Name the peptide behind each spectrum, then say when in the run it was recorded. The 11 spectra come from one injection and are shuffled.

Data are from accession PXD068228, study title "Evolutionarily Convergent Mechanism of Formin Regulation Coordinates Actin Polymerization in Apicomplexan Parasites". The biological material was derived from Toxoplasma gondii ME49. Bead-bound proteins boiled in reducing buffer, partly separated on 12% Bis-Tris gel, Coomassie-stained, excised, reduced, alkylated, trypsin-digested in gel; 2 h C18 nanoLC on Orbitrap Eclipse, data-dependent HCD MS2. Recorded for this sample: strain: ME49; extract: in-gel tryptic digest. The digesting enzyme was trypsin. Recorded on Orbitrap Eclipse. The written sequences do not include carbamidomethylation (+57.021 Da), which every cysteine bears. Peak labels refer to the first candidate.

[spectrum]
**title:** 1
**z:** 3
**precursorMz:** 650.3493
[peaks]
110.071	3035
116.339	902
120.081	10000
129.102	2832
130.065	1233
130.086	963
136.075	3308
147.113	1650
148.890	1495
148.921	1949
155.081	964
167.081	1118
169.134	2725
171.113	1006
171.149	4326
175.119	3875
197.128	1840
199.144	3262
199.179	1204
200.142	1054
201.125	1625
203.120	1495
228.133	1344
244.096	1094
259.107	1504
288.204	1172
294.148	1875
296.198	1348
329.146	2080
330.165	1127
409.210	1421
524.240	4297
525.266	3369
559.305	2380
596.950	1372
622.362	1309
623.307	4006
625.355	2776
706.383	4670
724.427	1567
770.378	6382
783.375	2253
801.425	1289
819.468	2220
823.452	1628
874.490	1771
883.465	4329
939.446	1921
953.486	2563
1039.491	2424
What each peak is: 147.113 = y1+, 294.148 = y2+, 524.240 = y4+, 623.307 = y5+, 770.378 = y6+, 883.465 = y7+, 199.144 = b2+, 625.355 = b6+, 724.427 = b7+, 953.486 = b9+, 129.102 = y1-H2O+, 130.086 = y1-NH3+, 706.383 = y6-CH4SO+, 819.468 = y7-CH4SO+, 171.149 = a2+, 169.134 = internal PV-CO, 197.128 = internal PV, 201.125 = internal VT, 296.198 = internal PVV, 329.146 = internal VND, 330.165 = internal VET, 525.266 = internal PVVND, 120.081 = Imm-F
Peptide: VVETPVVNDILFVTEM[Oxidation]K 99%
RT: 100.5 min

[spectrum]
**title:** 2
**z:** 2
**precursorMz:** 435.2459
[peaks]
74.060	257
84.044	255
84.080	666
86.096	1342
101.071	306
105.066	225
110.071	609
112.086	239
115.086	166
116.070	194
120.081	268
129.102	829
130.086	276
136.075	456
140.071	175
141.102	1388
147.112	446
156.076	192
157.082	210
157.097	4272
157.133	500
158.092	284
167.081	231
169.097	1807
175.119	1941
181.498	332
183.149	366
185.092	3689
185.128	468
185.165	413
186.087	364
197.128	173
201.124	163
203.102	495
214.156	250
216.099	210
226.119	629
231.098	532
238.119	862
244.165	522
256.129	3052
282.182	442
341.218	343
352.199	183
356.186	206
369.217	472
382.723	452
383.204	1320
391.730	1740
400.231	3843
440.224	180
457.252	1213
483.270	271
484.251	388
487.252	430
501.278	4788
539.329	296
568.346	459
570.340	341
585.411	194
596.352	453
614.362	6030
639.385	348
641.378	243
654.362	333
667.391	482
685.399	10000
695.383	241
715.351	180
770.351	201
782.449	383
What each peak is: 175.119 = y1+, 400.231 = y3+, 501.278 = y4+, 614.362 = y5+, 685.399 = y6+, 782.449 = y7+, 391.730 = y7++, 185.092 = b2+, 256.129 = b3+, 369.217 = b4+, 158.092 = y1-NH3+, 383.204 = y3-NH3+, 483.270 = y4-H2O+, 484.251 = y4-NH3+, 596.352 = y5-H2O+, 667.391 = y6-H2O+, 382.723 = y7-H2O++, 167.081 = b2-H2O+, 238.119 = b3-H2O+, 157.097 = a2+, 341.218 = a4+, 141.102 = internal PA-CO, 157.133 = internal AL-CO, 169.097 = internal PA, 185.128 = internal AL, 226.119 = internal PQ, 282.182 = internal PAL, 74.060 = Imm-T, 84.044 = Imm-Q-NH3, 86.096 = Imm-L/I, 101.071 = Imm-Q, 112.086 = Imm-R-NH3
Peptide: SPALTPQR 99%
RT: 16.1 min

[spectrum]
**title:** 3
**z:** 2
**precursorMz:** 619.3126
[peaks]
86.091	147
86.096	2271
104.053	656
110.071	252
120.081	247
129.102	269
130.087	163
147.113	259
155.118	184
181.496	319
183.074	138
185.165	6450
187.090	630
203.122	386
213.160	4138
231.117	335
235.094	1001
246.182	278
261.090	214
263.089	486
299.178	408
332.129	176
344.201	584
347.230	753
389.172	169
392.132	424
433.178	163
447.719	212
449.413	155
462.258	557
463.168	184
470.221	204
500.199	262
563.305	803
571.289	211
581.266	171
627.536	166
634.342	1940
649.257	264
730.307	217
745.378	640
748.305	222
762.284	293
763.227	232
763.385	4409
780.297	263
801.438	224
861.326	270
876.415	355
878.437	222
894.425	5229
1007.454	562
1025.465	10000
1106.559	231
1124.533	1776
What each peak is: 147.113 = y1+, 246.182 = y2+, 347.230 = y3+, 462.258 = y4+, 563.305 = y5+, 634.342 = y6+, 763.385 = y7+, 894.425 = y8+, 447.719 = y8++, 1025.465 = y9+, 1124.533 = y10+, 213.160 = b2+, 344.201 = b3+, 129.102 = y1-H2O+, 130.087 = y1-NH3+, 745.378 = y7-H2O+, 876.415 = y8-H2O+, 1007.454 = y9-H2O+, 185.165 = a2+, 203.122 = internal VM-CO, 231.117 = internal VM, 235.094 = internal MM-CO, 261.090 = internal ME, 263.089 = internal MM, 332.129 = internal MEA, 392.132 = internal MME, 433.178 = internal MEAT, 463.168 = internal MMEA, 86.096 = Imm-L/I, 104.053 = Imm-M
Peptide: IVMMEATDTVK 99%
RT: 49.0 min

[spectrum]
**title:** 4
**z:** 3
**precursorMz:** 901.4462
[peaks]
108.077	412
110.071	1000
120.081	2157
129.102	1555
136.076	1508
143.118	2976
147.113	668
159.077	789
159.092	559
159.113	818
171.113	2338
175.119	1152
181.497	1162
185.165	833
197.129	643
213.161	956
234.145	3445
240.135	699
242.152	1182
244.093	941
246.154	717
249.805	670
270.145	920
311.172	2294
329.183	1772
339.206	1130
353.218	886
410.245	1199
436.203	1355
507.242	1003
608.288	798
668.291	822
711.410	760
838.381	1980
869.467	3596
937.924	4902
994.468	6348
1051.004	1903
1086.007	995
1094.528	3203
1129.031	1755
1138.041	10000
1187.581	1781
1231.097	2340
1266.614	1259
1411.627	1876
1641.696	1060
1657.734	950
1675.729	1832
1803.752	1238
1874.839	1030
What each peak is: 147.113 = y1+, 234.145 = y2+, 436.203 = y4+, 507.242 = y5+, 608.288 = y6+, 1411.627 = y14+, 1675.729 = y16+, 838.381 = y16++, 1874.839 = y18+, 937.924 = y18++, 994.468 = y19++, 1051.004 = y20++, 1094.528 = y21++, 1138.041 = y22++, 1187.581 = y23++, 1231.097 = y24++, 1266.614 = y25++, 171.113 = b2+, 242.152 = b3+, 329.183 = b4+, 129.102 = y1-H2O+, 1657.734 = y16-H2O+, 1086.007 = y21-NH3++, 1129.031 = y22-H2O++, 311.172 = b4-H2O+, 410.245 = b5-H2O+, 143.118 = a2+, 159.077 = internal AS, 136.076 = Imm-Y
Peptide: GLASVSSLLAQTYSAGRDESTTASDSK 99%
RT: 81.5 min

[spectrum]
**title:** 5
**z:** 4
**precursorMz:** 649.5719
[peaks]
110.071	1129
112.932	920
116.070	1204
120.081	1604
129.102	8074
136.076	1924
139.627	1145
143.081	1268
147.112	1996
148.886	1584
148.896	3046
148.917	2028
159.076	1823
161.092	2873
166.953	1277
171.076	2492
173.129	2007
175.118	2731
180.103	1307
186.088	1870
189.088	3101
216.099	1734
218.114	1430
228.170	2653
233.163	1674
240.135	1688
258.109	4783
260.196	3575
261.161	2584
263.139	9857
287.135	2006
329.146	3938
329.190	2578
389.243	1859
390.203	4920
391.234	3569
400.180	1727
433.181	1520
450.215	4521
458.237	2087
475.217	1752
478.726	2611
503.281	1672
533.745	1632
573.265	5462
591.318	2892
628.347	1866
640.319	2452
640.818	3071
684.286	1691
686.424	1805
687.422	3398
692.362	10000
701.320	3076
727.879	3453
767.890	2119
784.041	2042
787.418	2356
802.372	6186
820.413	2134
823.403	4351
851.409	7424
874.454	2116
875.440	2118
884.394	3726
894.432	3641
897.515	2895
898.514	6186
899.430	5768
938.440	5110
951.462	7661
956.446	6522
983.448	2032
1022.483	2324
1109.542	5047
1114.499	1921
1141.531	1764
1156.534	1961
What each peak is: 175.118 = y1+, 329.190 = y3+, 458.237 = y4+, 573.265 = y5+, 287.135 = y5++, 701.320 = y6+, 802.372 = y7+, 899.430 = y8+, 450.215 = y8++, 956.446 = y9+, 478.726 = y9++, 1141.531 = y11+, 228.170 = b2+, 897.515 = b8+, 692.362 = b12++, 727.879 = b13++, 820.413 = b15++, 684.286 = y6-NH3+, 938.440 = y9-H2O+, 533.745 = y10-H2O++, 258.109 = internal EAG
Peptide: VKLVGRDEIDEEAGQGPTQDEGPR 99%
Looks chimeric with: STSAGAMTAEKPF [z=2] - 189.088 = b2+, 263.139 = y2+, 391.234 = y3+, 475.217 = b6+, 591.318 = y5+, 823.403 = y7+, 951.462 = y9+
RT: 43.5 min

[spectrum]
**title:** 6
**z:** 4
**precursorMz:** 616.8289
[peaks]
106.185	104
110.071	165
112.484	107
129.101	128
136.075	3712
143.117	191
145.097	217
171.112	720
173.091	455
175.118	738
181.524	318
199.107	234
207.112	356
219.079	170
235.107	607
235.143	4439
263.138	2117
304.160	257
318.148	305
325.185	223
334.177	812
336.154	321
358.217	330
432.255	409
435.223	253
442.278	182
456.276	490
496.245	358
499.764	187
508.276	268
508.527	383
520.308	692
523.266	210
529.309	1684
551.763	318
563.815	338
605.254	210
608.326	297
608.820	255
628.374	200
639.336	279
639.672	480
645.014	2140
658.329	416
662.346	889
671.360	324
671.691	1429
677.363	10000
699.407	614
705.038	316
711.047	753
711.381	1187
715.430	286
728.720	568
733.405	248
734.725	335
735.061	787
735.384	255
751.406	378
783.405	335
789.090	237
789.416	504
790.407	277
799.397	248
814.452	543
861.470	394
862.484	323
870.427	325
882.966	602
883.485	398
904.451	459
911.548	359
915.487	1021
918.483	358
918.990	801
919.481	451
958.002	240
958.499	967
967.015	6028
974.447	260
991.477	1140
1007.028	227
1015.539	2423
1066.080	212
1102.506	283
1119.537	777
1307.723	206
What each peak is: 175.118 = y1+, 304.160 = y2+, 432.255 = y3+, 662.346 = y5+, 790.407 = y6+, 904.451 = y7+, 991.477 = y8+, 496.245 = y8++, 1119.537 = y9+, 658.329 = y11++, 882.966 = y15++, 918.483 = y16++, 967.015 = y17++, 645.014 = y17+++, 1015.539 = y18++, 677.363 = y18+++, 1066.080 = y19++, 711.047 = y19+++, 734.725 = y20+++, 789.090 = y21+++, 263.138 = b2+, 334.177 = b3+, 435.223 = b4+, 974.447 = y8-NH3+, 1102.506 = y9-NH3+, 551.763 = y9-NH3++, 958.002 = y17-H2O++, 958.499 = y17-NH3++, 1007.028 = y18-NH3++, 235.143 = a2+, 145.097 = internal AT-CO, 173.091 = internal AT, 199.107 = internal TP, 207.112 = internal YA-CO, 235.107 = internal YA, 325.185 = internal PVQ, 336.154 = internal YAT, 136.075 = Imm-Y, 711.381 = y19+++ isotope, 735.061 = y20+++ isotope
Peptide: VYATPPAPRPVPVQSNQTEKER 99%
Looks chimeric with: VAM[Oxidation]TDAVPSGIR [z=2] - 171.112 = b2+, 318.148 = b3+, 529.309 = y5+, 628.374 = y6+, 915.487 = y9+
RT: 35.5 min

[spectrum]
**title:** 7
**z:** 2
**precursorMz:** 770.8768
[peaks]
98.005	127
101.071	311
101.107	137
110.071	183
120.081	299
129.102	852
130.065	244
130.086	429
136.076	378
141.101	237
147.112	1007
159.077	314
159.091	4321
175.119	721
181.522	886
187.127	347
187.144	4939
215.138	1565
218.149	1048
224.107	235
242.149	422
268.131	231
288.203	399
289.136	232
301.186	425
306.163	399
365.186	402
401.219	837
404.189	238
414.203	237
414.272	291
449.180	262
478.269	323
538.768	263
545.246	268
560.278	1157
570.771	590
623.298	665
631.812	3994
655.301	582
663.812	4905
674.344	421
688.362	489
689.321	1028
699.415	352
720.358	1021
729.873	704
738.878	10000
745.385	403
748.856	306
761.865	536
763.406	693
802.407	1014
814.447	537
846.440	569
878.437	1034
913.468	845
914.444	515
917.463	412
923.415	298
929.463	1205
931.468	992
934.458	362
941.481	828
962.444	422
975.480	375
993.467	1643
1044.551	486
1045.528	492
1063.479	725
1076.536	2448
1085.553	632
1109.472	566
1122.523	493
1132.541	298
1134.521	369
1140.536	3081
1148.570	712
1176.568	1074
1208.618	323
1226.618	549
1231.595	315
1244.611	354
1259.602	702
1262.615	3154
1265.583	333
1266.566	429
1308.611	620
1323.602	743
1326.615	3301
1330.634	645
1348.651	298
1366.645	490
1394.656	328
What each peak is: 147.112 = y1+, 218.149 = y2+, 365.186 = y3+, 478.269 = y4+, 763.406 = y6+, 878.437 = y7+, 993.467 = y8+, 1140.536 = y9+, 570.771 = y9++, 1326.615 = y10+, 663.812 = y10++, 720.358 = y11++, 215.138 = b2+, 401.219 = b3+, 1063.479 = b8+, 1176.568 = b9+, 1323.602 = b10+, 1394.656 = b11+, 129.102 = y1-H2O+, 130.086 = y1-NH3+, 301.186 = y3-CH4SO+, 414.272 = y4-CH4SO+, 699.415 = y6-CH4SO+, 814.447 = y7-CH4SO+, 929.463 = y8-CH4SO+, 1076.536 = y9-CH4SO+, 1122.523 = y9-H2O+, 538.768 = y9-CH4SO++, 1262.615 = y10-CH4SO+, 1308.611 = y10-H2O+, 631.812 = y10-CH4SO++, 655.301 = y10-NH3++, 1259.602 = b10-CH4SO+, 1330.634 = b11-CH4SO+, 187.144 = a2+, 1148.570 = a9+, 1366.645 = a11+, 738.878 = p-CH4SO++, 761.865 = p-H2O++, 449.180 = internal WFD, 101.107 = Imm-K, 120.081 = Imm-F, 159.091 = Imm-W
Peptide: TLWFDDRELM[Oxidation]AK 99%
Looks chimeric with: SKVNQYPSCSLLQLEGVNDR [z=3] - 175.119 = y1+, 404.189 = y3+, 560.278 = y5+, 689.321 = y6+, 802.407 = y7+
RT: 69.6 min

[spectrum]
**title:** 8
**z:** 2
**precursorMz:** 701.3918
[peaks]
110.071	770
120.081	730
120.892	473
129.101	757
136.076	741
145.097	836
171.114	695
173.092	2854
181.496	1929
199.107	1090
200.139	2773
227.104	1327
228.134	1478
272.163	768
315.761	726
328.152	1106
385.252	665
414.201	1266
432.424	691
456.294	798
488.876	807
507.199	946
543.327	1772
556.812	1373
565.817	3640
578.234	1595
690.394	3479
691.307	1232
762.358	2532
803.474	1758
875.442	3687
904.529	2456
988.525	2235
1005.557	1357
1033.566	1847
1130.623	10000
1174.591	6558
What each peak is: 385.252 = y3+, 456.294 = y4+, 543.327 = y5+, 690.394 = y6+, 803.474 = y7+, 904.529 = y8+, 1033.566 = y9+, 1130.623 = y10+, 565.817 = y10++, 173.092 = b2+, 272.163 = b3+, 556.812 = y10-H2O++, 145.097 = a2+, 171.114 = internal AV, 199.107 = internal PE-CO, 227.104 = internal PE, 328.152 = internal PET, 120.081 = Imm-F
Peptide: TAVPETLFSAPLR 99%
Looks chimeric with: NIGEIIALAGCDR [z=2] - 228.134 = b2+, 414.201 = b4+, 507.199 = y4+, 578.234 = y5+, 762.358 = y7+, 875.442 = y8+, 988.525 = y9+, 1174.591 = y11+
RT: 81.5 min

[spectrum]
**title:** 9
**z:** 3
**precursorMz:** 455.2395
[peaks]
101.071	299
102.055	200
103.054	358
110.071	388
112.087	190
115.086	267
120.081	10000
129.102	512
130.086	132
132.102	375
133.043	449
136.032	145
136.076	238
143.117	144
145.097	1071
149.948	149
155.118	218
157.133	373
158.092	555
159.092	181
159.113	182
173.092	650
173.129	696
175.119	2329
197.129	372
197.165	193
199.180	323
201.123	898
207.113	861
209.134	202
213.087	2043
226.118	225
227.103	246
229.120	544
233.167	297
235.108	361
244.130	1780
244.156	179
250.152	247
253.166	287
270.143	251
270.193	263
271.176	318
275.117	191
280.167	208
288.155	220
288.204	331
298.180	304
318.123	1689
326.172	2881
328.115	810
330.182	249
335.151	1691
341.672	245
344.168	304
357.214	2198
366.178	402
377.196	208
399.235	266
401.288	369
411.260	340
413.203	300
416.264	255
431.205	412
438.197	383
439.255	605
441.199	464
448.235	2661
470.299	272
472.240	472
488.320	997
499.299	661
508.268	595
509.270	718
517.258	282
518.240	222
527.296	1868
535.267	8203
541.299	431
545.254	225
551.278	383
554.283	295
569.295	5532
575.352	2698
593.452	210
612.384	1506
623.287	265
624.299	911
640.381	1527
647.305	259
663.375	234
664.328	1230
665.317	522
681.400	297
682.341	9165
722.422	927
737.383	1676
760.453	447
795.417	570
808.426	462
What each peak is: 175.119 = y1+, 335.151 = y2+, 448.235 = y3+, 535.267 = y4+, 682.341 = y5+, 341.672 = y5++, 795.417 = y6+, 244.130 = b2+, 569.295 = b5+, 158.092 = y1-NH3+, 318.123 = y2-NH3+, 431.205 = y3-NH3+, 517.258 = y4-H2O+, 518.240 = y4-NH3+, 664.328 = y5-H2O+, 226.118 = b2-H2O+, 227.103 = b2-NH3+, 438.197 = b4-H2O+, 551.278 = b5-H2O+, 541.299 = a5+, 173.129 = internal SL-CO, 201.123 = internal SL, 207.113 = internal FS-CO, 213.087 = internal DP, 229.120 = internal DL, 235.108 = internal FS, 326.172 = internal PDL, 328.115 = internal DPD, 439.255 = internal PDLL, 441.199 = internal DPDL, 112.087 = Imm-R-NH3, 120.081 = Imm-F, 133.043 = Imm-C(cam)
Peptide: KDPDLLFSLCR 99%
RT: 71.9 min

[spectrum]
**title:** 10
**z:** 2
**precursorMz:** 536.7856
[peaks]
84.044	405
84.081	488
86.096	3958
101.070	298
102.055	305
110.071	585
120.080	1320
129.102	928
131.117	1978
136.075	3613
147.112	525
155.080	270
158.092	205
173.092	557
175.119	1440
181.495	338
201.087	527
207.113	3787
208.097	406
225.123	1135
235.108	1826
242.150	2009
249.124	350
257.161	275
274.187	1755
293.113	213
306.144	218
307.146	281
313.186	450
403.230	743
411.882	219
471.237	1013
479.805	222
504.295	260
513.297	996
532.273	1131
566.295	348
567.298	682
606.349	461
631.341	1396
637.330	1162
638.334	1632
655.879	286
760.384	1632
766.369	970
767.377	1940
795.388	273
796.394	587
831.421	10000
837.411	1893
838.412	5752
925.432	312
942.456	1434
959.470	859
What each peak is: 175.119 = y1+, 274.187 = y2+, 403.230 = y3+, 532.273 = y4+, 631.341 = y5+, 760.384 = y6+, 831.421 = y7+, 242.150 = b2+, 313.186 = b3+, 158.092 = y1-NH3+, 257.161 = y2-NH3+, 942.456 = y8-NH3+, 471.237 = y8-H2O++, 225.123 = b2-NH3+, 173.092 = internal AE-CO, 201.087 = internal AE, 84.044 = Imm-E-H2O, 86.096 = Imm-L/I, 101.070 = Imm-Q, 102.055 = Imm-E
Peptide: LQAEVEEVR 99%
Looks chimeric with: AYAEAYEVR [z=2] - 235.108 = b2+, 306.144 = b3+, 566.295 = y4+, 637.330 = y5+, 766.369 = y6+, 837.411 = y7+
RT: 29.1 min

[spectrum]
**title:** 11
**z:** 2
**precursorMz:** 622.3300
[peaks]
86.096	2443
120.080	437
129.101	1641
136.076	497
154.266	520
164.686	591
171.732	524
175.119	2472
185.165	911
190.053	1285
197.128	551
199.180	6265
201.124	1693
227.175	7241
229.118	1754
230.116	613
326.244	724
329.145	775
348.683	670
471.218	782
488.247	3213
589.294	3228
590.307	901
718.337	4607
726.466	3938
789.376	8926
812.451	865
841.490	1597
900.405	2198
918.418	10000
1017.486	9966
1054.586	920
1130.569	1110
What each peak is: 175.119 = y1+, 488.247 = y4+, 589.294 = y5+, 718.337 = y6+, 789.376 = y7+, 918.418 = y8+, 1017.486 = y9+, 1130.569 = y10+, 227.175 = b2+, 326.244 = b3+, 471.218 = y4-NH3+, 900.405 = y8-H2O+, 199.180 = a2+, 201.124 = internal VE-CO, 229.118 = internal VE, 86.096 = Imm-L/I
Peptide: LLVEAETPTDR 99%
RT: 43.0 min